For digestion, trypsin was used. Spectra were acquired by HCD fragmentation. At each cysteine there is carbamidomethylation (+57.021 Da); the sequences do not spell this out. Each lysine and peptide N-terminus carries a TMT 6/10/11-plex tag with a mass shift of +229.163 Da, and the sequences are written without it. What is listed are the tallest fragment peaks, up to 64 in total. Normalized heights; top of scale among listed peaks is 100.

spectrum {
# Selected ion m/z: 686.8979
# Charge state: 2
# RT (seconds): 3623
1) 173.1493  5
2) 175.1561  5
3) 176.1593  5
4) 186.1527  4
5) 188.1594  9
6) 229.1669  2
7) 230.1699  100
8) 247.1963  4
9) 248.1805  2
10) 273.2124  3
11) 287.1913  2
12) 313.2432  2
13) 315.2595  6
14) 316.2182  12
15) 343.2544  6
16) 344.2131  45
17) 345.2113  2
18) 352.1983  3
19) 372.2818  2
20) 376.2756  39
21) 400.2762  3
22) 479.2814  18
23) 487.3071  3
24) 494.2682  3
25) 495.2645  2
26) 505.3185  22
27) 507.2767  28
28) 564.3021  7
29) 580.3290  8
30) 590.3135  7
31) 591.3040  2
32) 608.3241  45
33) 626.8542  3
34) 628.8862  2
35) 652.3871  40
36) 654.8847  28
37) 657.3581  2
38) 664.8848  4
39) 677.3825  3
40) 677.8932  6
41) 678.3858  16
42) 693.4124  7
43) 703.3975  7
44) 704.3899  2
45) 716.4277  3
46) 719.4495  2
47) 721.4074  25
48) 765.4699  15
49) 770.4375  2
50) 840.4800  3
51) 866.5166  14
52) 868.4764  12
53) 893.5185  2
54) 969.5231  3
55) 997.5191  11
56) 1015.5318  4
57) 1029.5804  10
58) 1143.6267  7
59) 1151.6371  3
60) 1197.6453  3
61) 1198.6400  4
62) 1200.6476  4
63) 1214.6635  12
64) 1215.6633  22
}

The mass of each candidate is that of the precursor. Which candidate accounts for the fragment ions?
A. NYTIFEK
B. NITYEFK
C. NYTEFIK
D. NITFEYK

Option A.

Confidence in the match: 0.99
Annotation: 230.1699 = whole tag, 344.2131 = b1, 608.3241 = b3, 652.3871 = y3, 376.2756 = y1, 507.2767 = b2, 721.4074 = b4, 505.3185 = y2, 479.2814 = a2, 678.3858 = prec-NH3 2+, 765.4699 = y4, 866.5166 = y5, 316.2182 = a1, 868.4764 = b5, 997.5191 = b6, 1029.5804 = y6, 580.3290 = a3, 703.3975 = b4-H2O, 590.3135 = b3-H2O, 693.4124 = a4, 677.8932 = prec-H2O 2+, 840.4800 = a5, 969.5231 = a6, 487.3071 = y2-H2O